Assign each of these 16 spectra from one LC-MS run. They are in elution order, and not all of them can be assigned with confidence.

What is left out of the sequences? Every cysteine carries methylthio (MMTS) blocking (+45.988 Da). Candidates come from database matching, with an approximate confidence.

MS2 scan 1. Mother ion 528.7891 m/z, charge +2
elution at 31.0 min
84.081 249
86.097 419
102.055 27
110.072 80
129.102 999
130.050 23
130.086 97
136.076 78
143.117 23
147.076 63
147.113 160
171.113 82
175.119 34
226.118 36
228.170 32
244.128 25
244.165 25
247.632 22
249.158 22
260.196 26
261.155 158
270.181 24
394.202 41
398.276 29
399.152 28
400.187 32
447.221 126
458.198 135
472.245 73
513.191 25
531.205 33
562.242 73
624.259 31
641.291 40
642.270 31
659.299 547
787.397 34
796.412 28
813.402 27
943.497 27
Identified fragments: 129.102 -> y1-H2O | 659.299 -> y6 | 86.097 -> imm L/I | 84.081 -> imm K-NH3 | 147.113 -> y1 | 261.155 -> y2 | 447.221 -> y4 | 130.086 -> y1-NH3 | 171.113 -> b2 | 562.242 -> y5 | 472.245 -> y9^2 | 394.202 -> y7^2 | 641.291 -> y6-H2O | 787.397 -> y7 | 228.170 -> internal-VK | 642.270 -> y6-NH3 | 398.276 -> b4 | 796.412 -> b8 | 399.152 -> internal-PN(deam)GE | 102.055 -> imm E | 943.497 -> y9 | 513.191 -> internal-PN(deam)GEN | 244.128 -> y2-NH3 | 270.181 -> b3 | 143.117 -> a2
Proposed sequence: IGVKPN(deam)GENK
Assignment confidence: 99%
Mods: deamidation on N6; Intensity explained: 84%; Taxon: Saccharomyces cerevisiae; Measured neutral mass: 1055.564 Da

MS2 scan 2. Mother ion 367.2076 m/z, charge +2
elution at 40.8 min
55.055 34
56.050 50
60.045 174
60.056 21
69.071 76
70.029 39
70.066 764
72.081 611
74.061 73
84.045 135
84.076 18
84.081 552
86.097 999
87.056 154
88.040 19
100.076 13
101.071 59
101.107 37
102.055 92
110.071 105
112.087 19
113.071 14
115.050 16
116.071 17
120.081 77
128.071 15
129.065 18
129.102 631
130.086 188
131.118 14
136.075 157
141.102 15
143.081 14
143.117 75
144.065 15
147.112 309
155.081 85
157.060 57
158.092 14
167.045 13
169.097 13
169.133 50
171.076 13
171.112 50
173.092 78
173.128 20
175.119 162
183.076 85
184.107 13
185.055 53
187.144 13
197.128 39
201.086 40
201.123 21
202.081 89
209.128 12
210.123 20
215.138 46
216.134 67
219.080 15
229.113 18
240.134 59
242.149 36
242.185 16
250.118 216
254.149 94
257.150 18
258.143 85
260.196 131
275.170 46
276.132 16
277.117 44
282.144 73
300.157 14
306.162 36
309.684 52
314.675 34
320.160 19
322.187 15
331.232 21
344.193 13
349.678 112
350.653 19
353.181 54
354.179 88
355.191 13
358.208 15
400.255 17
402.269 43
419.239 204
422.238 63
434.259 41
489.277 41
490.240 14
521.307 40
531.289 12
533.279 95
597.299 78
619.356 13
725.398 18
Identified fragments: 86.097 -> imm L/I | 72.081 -> imm V | 419.239 -> y3 | 175.119 -> y1 | 533.279 -> y5 | 258.143 -> b3 | 74.061 -> a1 | 240.134 -> b3-H2O | 306.162 -> y2 | 201.123 -> b2 | 173.128 -> a2 | 112.087 -> imm R-NH3 | 158.092 -> y1-NH3
Proposed sequence: TVGGLMR
Assignment confidence: 35%
Other possibilities: none of these, 65%
Measured neutral mass: 732.401 Da

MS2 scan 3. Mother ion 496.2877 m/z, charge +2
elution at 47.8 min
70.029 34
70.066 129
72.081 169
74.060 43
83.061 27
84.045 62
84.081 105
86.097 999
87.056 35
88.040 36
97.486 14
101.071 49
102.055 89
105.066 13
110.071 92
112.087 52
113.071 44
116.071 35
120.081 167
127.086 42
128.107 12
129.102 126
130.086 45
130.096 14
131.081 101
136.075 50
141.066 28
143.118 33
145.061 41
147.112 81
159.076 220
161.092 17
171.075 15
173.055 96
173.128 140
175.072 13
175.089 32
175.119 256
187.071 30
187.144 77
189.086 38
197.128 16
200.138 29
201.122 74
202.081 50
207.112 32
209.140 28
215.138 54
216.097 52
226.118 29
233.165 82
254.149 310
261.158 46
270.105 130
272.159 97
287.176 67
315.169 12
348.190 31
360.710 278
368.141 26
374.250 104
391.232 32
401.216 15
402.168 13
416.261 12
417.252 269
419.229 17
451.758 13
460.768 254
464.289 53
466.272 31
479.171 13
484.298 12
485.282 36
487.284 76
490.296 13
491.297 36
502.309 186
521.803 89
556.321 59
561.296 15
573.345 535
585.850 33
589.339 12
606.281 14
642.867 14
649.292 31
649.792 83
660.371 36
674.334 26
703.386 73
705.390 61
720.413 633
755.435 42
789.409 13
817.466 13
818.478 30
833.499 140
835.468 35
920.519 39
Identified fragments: 86.097 -> imm L/I | 720.413 -> y6 | 573.345 -> y5 | 254.149 -> b3-H2O | 360.710 -> y6^2 | 417.252 -> y7^2 | 175.119 -> y1 | 460.768 -> y8^2 | 159.076 -> b2 | 502.309 -> y4 | 120.081 -> imm F | 173.128 -> internal-SL-CO | 833.499 -> y7 | 374.250 -> y3 | 131.081 -> a2 | 272.159 -> b3 | 233.165 -> internal-LF-CO | 487.284 -> precursor-H2O^2 | 201.122 -> internal-SL | 703.386 -> y6-NH3 | 287.176 -> y5^2 | 84.045 -> imm Q-NH3 | 556.321 -> y5-NH3 | 112.087 -> imm R-NH3 | 101.071 -> imm Q | 261.158 -> internal-LF | 485.282 -> y4-NH3 | 391.232 -> a4 | 348.190 -> internal-SLF | 200.138 -> internal-GK(me) | 141.066 -> b2-H2O | 419.229 -> b4 | 401.216 -> b4-H2O | 451.758 -> y8-H2O^2 | 484.298 -> y4-H2O
Proposed sequence: ASLFAQGK(me)R
Assignment confidence: 90%
Mods: methylation on K8; Intensity explained: 66%; Taxon: Saccharomyces cerevisiae; Measured neutral mass: 990.561 Da

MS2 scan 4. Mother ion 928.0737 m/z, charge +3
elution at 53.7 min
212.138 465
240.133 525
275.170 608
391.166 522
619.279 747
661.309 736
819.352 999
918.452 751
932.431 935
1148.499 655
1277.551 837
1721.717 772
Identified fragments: 819.352 -> b7 | 932.431 -> b8 | 1277.551 -> y10 | 1721.717 -> y14 | 918.452 -> y7 | 619.279 -> b5 | 661.309 -> y5 | 1148.499 -> y9 | 275.170 -> y2 | 391.166 -> b3 | 212.138 -> b2-CH4SO
Proposed sequence: M(ox)KDDLEAIQSNNEEDDEKEQEQK at M+1
Assignment confidence: 90%
Mods: oxidation on M1; Intensity explained: 94%; Taxon: Saccharomyces cerevisiae; Measured neutral mass: 2781.199 Da (M+1 peak)

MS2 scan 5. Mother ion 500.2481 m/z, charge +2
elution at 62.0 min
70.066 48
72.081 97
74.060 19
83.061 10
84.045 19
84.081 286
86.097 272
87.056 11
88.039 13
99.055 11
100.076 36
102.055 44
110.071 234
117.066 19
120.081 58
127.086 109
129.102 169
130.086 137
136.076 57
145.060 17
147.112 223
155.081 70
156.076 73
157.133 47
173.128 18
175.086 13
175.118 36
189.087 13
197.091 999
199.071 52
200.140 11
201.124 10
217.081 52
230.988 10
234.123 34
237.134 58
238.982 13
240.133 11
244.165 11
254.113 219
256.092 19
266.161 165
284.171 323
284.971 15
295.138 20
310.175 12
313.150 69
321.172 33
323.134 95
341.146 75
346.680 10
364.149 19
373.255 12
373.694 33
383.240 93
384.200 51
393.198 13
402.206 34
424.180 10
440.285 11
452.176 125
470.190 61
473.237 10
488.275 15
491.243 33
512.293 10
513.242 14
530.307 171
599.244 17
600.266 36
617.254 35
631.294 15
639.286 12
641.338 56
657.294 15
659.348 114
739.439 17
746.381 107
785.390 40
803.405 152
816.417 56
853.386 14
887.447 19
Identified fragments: 197.091 -> b2 | 284.171 -> y2 | 84.081 -> imm K-NH3 | 110.071 -> imm H | 147.112 -> y1 | 254.113 -> b3 | 530.307 -> y4 | 129.102 -> y1-H2O | 266.161 -> y2-H2O | 803.405 -> y7 | 130.086 -> y1-NH3 | 452.176 -> b5-H2O | 659.348 -> y5 | 746.381 -> y6 | 72.081 -> imm V | 323.134 -> b4-H2O | 383.240 -> y3 | 341.146 -> b4 | 313.150 -> a4 | 470.190 -> b5 | 120.081 -> imm F | 237.134 -> internal-VH | 641.338 -> y5-H2O | 217.081 -> internal-SE | 199.071 -> internal-SE-H2O | 384.200 -> internal-FVH | 102.055 -> imm E | 785.390 -> y7-H2O | 617.254 -> b6 | 402.206 -> y7^2 | 373.694 -> y6^2 | 321.172 -> y5-H2O^2 | 491.243 -> precursor-H2O^2 | 117.066 -> internal-GS-CO | 364.149 -> internal-SEF | 84.045 -> imm E-H2O | 145.060 -> internal-GS | 599.244 -> b6-H2O | 853.386 -> b8 | 513.242 -> internal-EFVH | 393.198 -> y7-H2O^2 | 189.087 -> internal-SE-CO | 512.293 -> y4-H2O
Proposed sequence: VN(-nh3)GSEFVHK
Assignment confidence: 75%
Other possibilities: none of these, 25%
Measured neutral mass: 998.482 Da

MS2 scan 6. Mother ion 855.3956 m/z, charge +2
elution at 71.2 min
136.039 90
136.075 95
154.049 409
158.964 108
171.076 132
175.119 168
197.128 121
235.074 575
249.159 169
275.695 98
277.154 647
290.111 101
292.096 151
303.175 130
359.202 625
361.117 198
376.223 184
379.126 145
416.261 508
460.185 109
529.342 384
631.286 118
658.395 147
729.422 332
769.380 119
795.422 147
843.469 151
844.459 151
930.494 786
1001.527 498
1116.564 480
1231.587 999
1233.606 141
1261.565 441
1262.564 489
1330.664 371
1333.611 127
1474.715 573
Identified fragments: 1231.587 -> y11 | 930.494 -> y8 | 235.074 -> b2 | 1474.715 -> y14 | 416.261 -> y3 | 1001.527 -> y9 | 1116.564 -> y10 | 529.342 -> y4 | 1330.664 -> y12 | 729.422 -> y6 | 361.117 -> b4-H2O | 175.119 -> y1 | 292.096 -> b3 | 843.469 -> y7 | 658.395 -> y5 | 379.126 -> b4 | 171.076 -> b2-CH4SO | 303.175 -> y2 | 460.185 -> b5-H2O
Proposed sequence: SM(ox)GSVDDASNAEILQR at M+1
Assignment confidence: 99%
Mods: oxidation on M2; Intensity explained: 61%; Taxon: Saccharomyces cerevisiae; Measured neutral mass: 1708.777 Da (M+1 peak)

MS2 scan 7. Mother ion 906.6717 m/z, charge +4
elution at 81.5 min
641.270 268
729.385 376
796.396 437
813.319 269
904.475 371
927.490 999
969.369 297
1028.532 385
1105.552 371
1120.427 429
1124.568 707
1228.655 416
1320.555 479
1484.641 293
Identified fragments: 927.490 -> y8 | 1228.655 -> y11 | 1028.532 -> y9 | 729.385 -> y6 | 904.475 -> y17^2 | 969.369 -> b9-H2O | 813.319 -> b7 | 641.270 -> b5
Proposed sequence: HQM(ox)DLGDSSAN(deam)GNANGASAPNGPTISLTPTPNENKK at M+1
Assignment confidence: 25%
Other possibilities: HQM(ox)DLGDSSANGNAN(deam)GASAPNGPTISLTPTPNENKK at M+1, 25%; HQM(ox)DLGDSSANGN(deam)ANGASAPNGPTISLTPTPNENKK at M+1, 5%; none of these, 45%
Measured neutral mass: 3622.658 Da (M+1 peak)

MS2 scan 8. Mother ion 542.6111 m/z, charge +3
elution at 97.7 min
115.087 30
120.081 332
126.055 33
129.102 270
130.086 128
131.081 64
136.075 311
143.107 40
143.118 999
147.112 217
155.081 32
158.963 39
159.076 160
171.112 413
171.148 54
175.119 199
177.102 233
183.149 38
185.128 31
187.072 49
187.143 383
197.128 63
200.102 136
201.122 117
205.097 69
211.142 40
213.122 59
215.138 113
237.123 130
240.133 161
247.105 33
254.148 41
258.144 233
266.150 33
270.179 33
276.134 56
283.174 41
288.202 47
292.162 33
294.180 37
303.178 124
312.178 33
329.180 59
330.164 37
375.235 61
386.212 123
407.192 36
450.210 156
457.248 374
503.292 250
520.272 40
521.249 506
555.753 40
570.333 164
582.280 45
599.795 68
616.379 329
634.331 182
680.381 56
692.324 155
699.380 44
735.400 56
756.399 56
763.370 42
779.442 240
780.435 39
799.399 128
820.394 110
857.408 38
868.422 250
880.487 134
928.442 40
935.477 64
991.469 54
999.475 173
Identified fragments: 521.249 -> y5 | 457.248 -> y5-CH4SO | 136.075 -> imm Y | 175.119 -> y1 | 634.331 -> y6 | 570.333 -> y6-CH4SO | 450.210 -> y4 | 692.324 -> b6 | 303.178 -> y3 | 386.212 -> y4-CH4SO | 820.394 -> y8 | 756.399 -> y8-CH4SO | 991.469 -> b9 | 699.380 -> y7-CH4SO | 763.370 -> y7 | 520.272 -> b4 | 407.192 -> b3 | 292.162 -> b2
Proposed sequence: YKDIGDLGEIAM(ox)GAR at M+1
Assignment confidence: 90%
Mods: oxidation on M12; Intensity explained: 28%; Taxon: Saccharomyces cerevisiae; Measured neutral mass: 1624.811 Da (M+1 peak)

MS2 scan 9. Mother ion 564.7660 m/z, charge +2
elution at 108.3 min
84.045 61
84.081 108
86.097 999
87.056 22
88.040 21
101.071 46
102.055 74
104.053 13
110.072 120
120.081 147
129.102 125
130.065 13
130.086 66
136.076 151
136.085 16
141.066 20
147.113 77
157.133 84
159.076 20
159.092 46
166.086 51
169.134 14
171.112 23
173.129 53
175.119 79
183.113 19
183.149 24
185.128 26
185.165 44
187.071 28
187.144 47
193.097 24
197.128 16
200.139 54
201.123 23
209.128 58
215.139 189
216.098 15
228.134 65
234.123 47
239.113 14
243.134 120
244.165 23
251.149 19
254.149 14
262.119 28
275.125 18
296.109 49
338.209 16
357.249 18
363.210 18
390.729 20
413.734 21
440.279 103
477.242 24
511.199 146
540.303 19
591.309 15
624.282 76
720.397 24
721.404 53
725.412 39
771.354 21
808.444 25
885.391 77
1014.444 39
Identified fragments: 86.097 -> imm L/I | 215.139 -> a2 | 120.081 -> imm F | 511.199 -> y4 | 129.102 -> y1-H2O | 243.134 -> b2 | 84.081 -> imm K-NH3 | 147.113 -> y1 | 885.391 -> y7 | 624.282 -> y5 | 102.055 -> imm E | 130.086 -> y1-NH3 | 84.045 -> imm E-H2O | 173.129 -> internal-IS-CO | 296.109 -> y2 | 234.123 -> internal-NF-CO | 101.071 -> imm Q | 1014.444 -> y8 | 262.119 -> internal-NF | 201.123 -> internal-IS | 87.056 -> imm N | 771.354 -> y6 | 183.113 -> internal-IS-H2O | 216.098 -> internal-SQ
Proposed sequence: IENFISQCK at M+1
Assignment confidence: 99%
Mods: only the fixed ones; Intensity explained: 63%; Taxon: Saccharomyces cerevisiae; Measured neutral mass: 1127.517 Da (M+1 peak)

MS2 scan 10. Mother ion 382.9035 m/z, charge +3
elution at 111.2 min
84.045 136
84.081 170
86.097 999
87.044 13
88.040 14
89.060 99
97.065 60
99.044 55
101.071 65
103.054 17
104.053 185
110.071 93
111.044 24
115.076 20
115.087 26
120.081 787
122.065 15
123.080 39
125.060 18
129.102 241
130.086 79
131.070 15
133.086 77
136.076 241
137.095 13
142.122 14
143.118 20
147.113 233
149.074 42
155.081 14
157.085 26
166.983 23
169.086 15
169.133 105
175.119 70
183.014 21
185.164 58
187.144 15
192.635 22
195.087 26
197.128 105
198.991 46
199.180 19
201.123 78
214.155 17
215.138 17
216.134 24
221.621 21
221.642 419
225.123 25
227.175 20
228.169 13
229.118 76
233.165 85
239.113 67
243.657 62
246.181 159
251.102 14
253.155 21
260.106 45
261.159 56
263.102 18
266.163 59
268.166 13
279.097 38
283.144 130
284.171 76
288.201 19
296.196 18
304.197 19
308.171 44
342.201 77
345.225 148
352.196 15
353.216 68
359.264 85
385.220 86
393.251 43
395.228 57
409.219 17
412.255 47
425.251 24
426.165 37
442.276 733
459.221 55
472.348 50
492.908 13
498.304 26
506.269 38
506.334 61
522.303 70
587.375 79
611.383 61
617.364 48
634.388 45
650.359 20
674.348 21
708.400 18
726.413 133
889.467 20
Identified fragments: 86.097 -> imm L/I | 120.081 -> imm F | 129.102 -> y1-H2O | 147.113 -> y1 | 84.081 -> imm K-NH3 | 246.181 -> y2 | 359.264 -> y3 | 587.375 -> y5 | 130.086 -> y1-NH3 | 342.201 -> internal-DIL | 395.228 -> b4-NH3 | 459.221 -> internal-PVFD | 472.348 -> y4 | 412.255 -> b4 | 216.134 -> b2 | 674.348 -> b6 | 88.040 -> imm D | 228.169 -> y2-H2O
Proposed sequence: SKPVFDILVK at M+1
Assignment confidence: 98%
Mods: none; Intensity explained: 39%; Taxon: Saccharomyces cerevisiae; Measured neutral mass: 1145.689 Da (M+1 peak)

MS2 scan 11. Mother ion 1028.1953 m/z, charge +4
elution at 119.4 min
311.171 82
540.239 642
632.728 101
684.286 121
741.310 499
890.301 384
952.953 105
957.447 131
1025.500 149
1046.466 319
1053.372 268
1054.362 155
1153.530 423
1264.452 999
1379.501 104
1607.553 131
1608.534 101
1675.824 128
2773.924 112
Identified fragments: 1264.452 -> y11 | 540.239 -> internal-PVNND | 741.310 -> y7 | 1153.530 -> b24^2 | 890.301 -> y8 | 1053.372 -> y9 | 1025.500 -> b10 | 1607.553 -> y14 | 1675.824 -> b16 | 684.286 -> y6 | 952.953 -> b19^2 | 1379.501 -> y12 | 632.728 -> y11^2 | 311.171 -> internal-PVN
Proposed sequence: LNSEGRPVGDATELHVGGN(deam)GDGTAPVNNDPNYCGPCYGAK at M+1
Assignment confidence: 90%
Mods: deamidation on N19; Intensity explained: 83%; Taxon: Saccharomyces cerevisiae; Measured neutral mass: 4108.752 Da (M+1 peak)

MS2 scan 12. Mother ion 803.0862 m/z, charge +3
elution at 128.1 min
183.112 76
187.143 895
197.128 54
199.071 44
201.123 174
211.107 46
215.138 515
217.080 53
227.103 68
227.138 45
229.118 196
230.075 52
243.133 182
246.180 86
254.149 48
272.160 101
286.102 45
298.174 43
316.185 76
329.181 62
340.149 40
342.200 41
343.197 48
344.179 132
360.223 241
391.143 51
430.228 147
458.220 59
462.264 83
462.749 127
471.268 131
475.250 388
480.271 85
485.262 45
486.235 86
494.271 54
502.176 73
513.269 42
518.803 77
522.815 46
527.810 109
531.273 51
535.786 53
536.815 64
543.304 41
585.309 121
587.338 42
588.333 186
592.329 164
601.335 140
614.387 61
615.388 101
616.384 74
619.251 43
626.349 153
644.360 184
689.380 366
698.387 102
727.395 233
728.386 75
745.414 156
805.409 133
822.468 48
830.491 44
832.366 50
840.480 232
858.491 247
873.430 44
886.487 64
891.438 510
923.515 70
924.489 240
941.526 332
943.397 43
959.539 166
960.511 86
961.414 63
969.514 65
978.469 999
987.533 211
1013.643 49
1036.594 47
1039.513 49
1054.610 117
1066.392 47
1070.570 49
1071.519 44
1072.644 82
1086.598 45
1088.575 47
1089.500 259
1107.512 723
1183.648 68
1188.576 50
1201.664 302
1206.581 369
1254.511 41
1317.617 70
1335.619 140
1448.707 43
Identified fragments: 987.533 -> y10 | 201.123 -> b2 | 183.112 -> b2-H2O | 316.185 -> y6^2 | 969.514 -> y10-H2O | 886.487 -> y9 | 494.271 -> y10^2 | 535.786 -> y11-H2O^2 | 1070.570 -> y11-H2O | 1088.575 -> y11 | 485.262 -> y10-H2O^2 | 298.174 -> b3
Proposed sequence: ISPSLMSPSKTSTTTPTGNAIASR at M+2
Assignment confidence: 55%
Other possibilities: none of these, 45%
Measured neutral mass: 2406.237 Da (M+2 peak)

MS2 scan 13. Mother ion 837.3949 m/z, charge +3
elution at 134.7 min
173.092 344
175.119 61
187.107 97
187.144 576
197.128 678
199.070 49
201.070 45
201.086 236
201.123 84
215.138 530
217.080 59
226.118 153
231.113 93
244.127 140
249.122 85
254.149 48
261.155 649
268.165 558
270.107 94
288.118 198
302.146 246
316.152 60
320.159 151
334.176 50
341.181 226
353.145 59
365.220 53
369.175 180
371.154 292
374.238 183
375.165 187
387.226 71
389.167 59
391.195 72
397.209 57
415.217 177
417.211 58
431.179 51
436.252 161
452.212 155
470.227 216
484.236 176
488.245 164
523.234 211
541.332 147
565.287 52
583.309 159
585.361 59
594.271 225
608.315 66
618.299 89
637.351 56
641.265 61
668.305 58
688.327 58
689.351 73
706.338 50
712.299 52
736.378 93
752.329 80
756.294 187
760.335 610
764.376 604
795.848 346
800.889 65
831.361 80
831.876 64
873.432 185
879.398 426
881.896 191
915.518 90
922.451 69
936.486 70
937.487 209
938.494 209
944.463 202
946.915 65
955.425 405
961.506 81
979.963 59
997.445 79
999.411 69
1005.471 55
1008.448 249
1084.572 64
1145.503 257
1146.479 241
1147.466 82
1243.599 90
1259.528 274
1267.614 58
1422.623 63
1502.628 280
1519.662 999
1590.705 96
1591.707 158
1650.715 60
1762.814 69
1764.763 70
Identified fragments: 1519.662 -> y13 | 197.128 -> b2-H2O | 261.155 -> y2 | 760.335 -> y13^2 | 764.376 -> y7 | 187.144 -> a2 | 268.165 -> b3-H2O | 215.138 -> b2 | 879.398 -> y8 | 955.425 -> y17^2 | 795.848 -> y14^2 | 173.092 -> internal-TA | 1502.628 -> y13-NH3 | 1259.528 -> y11 | 1145.503 -> y10 | 1008.448 -> y9 | 201.086 -> internal-AE | 341.181 -> internal-TAAP | 594.271 -> y5 | 523.234 -> y4 | 288.118 -> internal-AES | 881.896 -> y16^2 | 375.165 -> internal-PYN | 756.294 -> internal-PYNHEN(deam) | 374.238 -> y3 | 415.217 -> b4 | 484.236 -> b5-H2O | 583.309 -> b6-H2O | 1591.707 -> y14 13C | 320.159 -> internal-FTA | 244.127 -> y2-NH3 | 187.107 -> internal-SV | 1590.705 -> y14 | 270.107 -> internal-AES-H2O | 231.113 -> internal-FT-H2O | 249.122 -> internal-FT | 831.361 -> y15^2 | 391.195 -> internal-FTAA | 946.915 -> y17-NH3^2 | 1422.623 -> y12 | 641.265 -> internal-PYNHE | 316.152 -> internal-ESV | 217.080 -> internal-ES | 389.167 -> internal-TAES | 397.209 -> b4-H2O | 334.176 -> internal-SVF | 199.070 -> internal-ES-H2O
Proposed sequence: ITAESVFTAAPYNHEN(deam)GIACINK
Assignment confidence: 99%
Mods: deamidation on N16; Intensity explained: 69%; Taxon: Saccharomyces cerevisiae; Measured neutral mass: 2509.163 Da

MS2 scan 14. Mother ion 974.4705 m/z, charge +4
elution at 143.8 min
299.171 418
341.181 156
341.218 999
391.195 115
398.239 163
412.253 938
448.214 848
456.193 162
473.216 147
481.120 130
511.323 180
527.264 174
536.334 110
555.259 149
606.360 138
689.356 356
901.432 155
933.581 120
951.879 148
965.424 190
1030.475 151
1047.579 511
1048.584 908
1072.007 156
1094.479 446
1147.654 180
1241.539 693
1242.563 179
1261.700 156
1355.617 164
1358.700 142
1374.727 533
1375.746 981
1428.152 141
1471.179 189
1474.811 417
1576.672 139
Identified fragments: 341.218 -> b3 | 412.253 -> b4 | 448.214 -> y4 | 1241.539 -> y10 | 1094.479 -> y9 | 299.171 -> internal-QAV | 689.356 -> y6 | 965.424 -> y8 | 1471.179 -> y26^2 | 511.323 -> b5 | 901.432 -> y8-CH4SO | 1030.475 -> y9-CH4SO | 391.195 -> y3
Proposed sequence: VIQAVGGSIQSTTSDIKPEHLGTCALFEEM(ox)QIGSER at M+1
Assignment confidence: 65%
Other possibilities: VIQAVGGSIQ(deam)STTSDIKPEHLGTCALFEEM(ox)QIGSER, 20%
Taxon: Saccharomyces cerevisiae; Measured neutral mass: 3893.853 Da (M+1 peak)

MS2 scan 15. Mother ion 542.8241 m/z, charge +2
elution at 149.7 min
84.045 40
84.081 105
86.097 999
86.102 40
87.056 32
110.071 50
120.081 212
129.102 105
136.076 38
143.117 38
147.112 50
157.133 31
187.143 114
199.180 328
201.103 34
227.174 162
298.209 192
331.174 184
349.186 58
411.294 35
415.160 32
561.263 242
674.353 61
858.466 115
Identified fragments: 86.097 -> imm L/I | 199.180 -> a2 | 561.263 -> y4 | 298.209 -> b3 | 331.174 -> y2-H2O | 227.174 -> b2 | 858.466 -> y7 | 129.102 -> y1-H2O | 84.081 -> imm K-NH3 | 674.353 -> y5 | 349.186 -> y2 | 147.112 -> y1 | 411.294 -> b4 | 415.160 -> internal-PDW(ox)
Proposed sequence: ILALLPDW(ox)K
Assignment confidence: 75%
Other possibilities: none of these, 25%
Measured neutral mass: 1083.634 Da

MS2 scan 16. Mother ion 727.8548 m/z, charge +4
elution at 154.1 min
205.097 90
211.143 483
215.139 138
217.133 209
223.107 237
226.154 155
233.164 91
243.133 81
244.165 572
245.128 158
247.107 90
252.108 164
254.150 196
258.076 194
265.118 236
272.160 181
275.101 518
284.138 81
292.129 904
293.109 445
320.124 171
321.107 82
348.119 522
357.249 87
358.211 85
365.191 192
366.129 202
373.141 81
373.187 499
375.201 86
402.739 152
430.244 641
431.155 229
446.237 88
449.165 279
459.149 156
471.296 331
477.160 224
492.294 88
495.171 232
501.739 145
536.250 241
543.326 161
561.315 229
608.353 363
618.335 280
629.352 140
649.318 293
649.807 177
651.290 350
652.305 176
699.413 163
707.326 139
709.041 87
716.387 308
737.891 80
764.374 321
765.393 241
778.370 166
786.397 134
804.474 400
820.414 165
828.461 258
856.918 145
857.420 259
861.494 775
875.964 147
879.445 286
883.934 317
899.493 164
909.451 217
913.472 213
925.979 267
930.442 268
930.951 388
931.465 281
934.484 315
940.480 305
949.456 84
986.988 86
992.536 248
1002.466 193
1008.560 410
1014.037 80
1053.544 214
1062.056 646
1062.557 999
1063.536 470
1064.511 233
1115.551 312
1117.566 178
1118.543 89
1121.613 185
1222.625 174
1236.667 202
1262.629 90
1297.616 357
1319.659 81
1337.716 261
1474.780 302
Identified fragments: 1062.557 -> y18^2 13C | 292.129 -> b2 | 861.494 -> y8 | 1062.056 -> y18^2 | 244.165 -> y2 | 348.119 -> internal-N(deam)SY-H2O | 275.101 -> b2-NH3 | 373.187 -> internal-PFQ | 1008.560 -> y9 | 804.474 -> y7 | 608.353 -> y5 | 471.296 -> y4 | 1474.780 -> y13 | 1337.716 -> y12 | 536.250 -> internal-PFQY | 495.171 -> internal-N(deam)SYE | 561.315 -> internal-PVHNL | 477.160 -> b4-NH3 | 1053.544 -> y18-NH3^2 | 1236.667 -> y11 | 366.129 -> internal-N(deam)SY | 254.150 -> internal-GPV | 365.191 -> internal-HNL | 1117.566 -> y19-H2O^2 | 226.154 -> y2-H2O | 402.739 -> y7^2 | 875.964 -> y15^2 | 786.397 -> internal-PFQYLH | 357.249 -> y3 | 737.891 -> y13^2
Proposed sequence: YQN(deam)SYEPFQYLHTDIFGPVHNLPK
Assignment confidence: 75%
Other possibilities: YQNSYEPFQ(deam)YLHTDIFGPVHNLPK, 15%; YQNSYEPFQYLHTDIFGPVHNLPK at M+1, 5%
Measured neutral mass: 2907.390 Da

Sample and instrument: Sample organism: Saccharomyces cerevisiae. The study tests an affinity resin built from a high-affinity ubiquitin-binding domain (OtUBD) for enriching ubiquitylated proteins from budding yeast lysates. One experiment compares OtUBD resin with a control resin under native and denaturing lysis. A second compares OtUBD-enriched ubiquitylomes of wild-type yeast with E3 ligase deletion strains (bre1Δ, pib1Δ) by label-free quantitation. Conditions of this sample: material: whole cell lysate, affinity pulldown eluate; medium: YPD; time: mid-exponential phase. Digestion protease: trypsin. Acquisition instrument: Q Exactive.